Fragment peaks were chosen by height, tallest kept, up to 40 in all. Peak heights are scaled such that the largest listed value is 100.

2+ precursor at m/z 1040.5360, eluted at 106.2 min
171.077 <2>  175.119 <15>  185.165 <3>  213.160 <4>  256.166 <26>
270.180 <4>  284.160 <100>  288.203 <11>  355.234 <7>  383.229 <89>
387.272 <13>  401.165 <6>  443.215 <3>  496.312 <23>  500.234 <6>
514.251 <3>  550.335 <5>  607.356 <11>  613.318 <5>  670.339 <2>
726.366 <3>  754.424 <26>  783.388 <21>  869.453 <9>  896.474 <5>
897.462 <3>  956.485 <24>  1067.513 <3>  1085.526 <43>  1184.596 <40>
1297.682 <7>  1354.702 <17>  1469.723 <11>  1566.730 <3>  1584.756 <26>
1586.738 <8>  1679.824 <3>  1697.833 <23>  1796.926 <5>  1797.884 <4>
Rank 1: (ac)-AGLVIDDGLVESDFGYVLR, very strong
Molecular formula: C94H146N22O31; Calculated monoisotopic mass: 2079.0524 Da; Precursor error: +2.4 ppm; Intensity explained: 94%; Taxon: Ectocarpus siliculosus; Order not shown by the fragments: A1-G2
Fragment ions: 175.119: y1, 288.203: y2, 387.272: y3, 550.335: y4, 607.356: y5, 754.424: y6, 869.453: y7, 956.485: y8, 1085.526: y9, 1184.596: y10, 1297.682: y11, 1354.702: y12, 1469.723: y13, 1584.756: y14, 1697.833: y15, 171.077: b2, 284.160: b3, 383.229: b4, 496.312: b5, 726.366: b7, 783.388: b8, 896.474: b9, 1067.513: y9-H2O, 1566.730: y14-H2O, 1679.824: y15-H2O, 256.166: a3, 355.234: a4, 185.165: internal LV-CO, 213.160: internal LV, 270.180: internal GLV, 401.165: internal IDDG, 443.215: internal VIDD

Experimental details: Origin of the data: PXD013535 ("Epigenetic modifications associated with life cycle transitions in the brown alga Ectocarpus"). Sample origin: Ectocarpus siliculosus. Conditions of this sample: strain: Ec32; material: histones from isolated nuclei; extract: acid-extracted histones, SDS-PAGE gel band, protease digest. The enzyme used for digestion was trypsin. Run on Q Exactive HF-X, fragmented with HCD.